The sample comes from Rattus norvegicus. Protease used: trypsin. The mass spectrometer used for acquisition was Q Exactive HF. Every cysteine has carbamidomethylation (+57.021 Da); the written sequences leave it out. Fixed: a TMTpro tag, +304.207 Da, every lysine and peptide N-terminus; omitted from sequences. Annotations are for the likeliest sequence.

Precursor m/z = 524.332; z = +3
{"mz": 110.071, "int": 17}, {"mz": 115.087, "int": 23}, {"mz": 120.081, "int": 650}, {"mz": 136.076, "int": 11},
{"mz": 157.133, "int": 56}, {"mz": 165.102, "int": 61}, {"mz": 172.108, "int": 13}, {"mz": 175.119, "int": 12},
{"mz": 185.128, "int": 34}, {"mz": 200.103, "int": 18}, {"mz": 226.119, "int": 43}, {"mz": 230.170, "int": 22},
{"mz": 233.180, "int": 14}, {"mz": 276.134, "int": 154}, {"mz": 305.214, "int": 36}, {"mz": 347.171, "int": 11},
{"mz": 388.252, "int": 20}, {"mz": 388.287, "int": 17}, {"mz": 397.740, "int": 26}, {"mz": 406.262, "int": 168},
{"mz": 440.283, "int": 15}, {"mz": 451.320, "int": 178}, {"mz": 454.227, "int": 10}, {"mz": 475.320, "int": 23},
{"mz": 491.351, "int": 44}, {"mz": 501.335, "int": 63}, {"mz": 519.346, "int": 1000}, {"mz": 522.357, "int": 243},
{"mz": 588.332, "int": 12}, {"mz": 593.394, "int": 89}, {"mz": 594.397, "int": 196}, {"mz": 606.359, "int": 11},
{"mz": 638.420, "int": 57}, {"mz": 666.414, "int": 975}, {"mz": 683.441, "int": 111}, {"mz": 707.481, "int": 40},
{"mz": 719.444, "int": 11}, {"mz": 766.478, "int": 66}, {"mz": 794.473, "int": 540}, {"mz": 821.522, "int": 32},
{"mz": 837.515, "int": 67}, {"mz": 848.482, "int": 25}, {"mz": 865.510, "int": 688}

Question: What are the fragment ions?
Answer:
mz,ion
120.081,imm. F
157.133,internal AI-CO
172.108,internal QA-CO
185.128,internal AI
200.103,internal QA
276.134,internal FQ
305.214,tag ion
347.171,internal FQA
406.262,b1
451.320,y1
491.351,a2
501.335,b2-H2O
519.346,b2
522.357,y2
593.394,y3
638.420,a3
666.414,b3
766.478,a4
794.473,b4
837.515,a5
848.482,b5-NH3
865.510,b5

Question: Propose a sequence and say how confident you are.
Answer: TIFQAIAAK (prob. 99%)

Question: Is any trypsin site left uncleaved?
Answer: There are none.

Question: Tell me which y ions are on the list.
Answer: y1, y2 and y3.

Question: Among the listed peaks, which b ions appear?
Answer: b1, b2, b3, b4 and b5.

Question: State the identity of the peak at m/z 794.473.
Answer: The m/z 794.473 peak is b4, meaning the first 4 residues (TIFQ), charge 1+.